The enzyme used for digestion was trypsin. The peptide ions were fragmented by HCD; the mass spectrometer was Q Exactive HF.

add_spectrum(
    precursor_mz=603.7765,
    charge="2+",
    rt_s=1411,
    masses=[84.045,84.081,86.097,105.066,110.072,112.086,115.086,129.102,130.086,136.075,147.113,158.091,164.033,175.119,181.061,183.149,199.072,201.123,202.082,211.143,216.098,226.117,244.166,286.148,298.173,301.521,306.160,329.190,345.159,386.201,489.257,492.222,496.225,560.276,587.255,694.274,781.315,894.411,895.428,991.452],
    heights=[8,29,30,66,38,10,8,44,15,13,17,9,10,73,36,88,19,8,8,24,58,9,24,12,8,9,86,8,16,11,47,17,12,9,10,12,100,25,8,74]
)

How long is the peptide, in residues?
Residues: 11.

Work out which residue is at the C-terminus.
R, that is, arginine.

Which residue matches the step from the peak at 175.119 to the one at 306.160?
Gap of 131.041 observed, consistent with residue mass 131.040 for methionine (M).

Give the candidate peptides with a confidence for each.
- SQPISSDADMR (99%)

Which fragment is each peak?
y7 781.315
int(PI-28) 183.149
y2 306.160
y9 991.452
y1 175.119
b2 216.098
imm. L/I 86.097
int(PI) 211.143
b2-17 199.072
y4 492.222
y9^2 496.225
imm. R-17 112.086
int(QP) 226.117
y1-17 158.091
int(IS) 201.123
imm. Q-17 84.045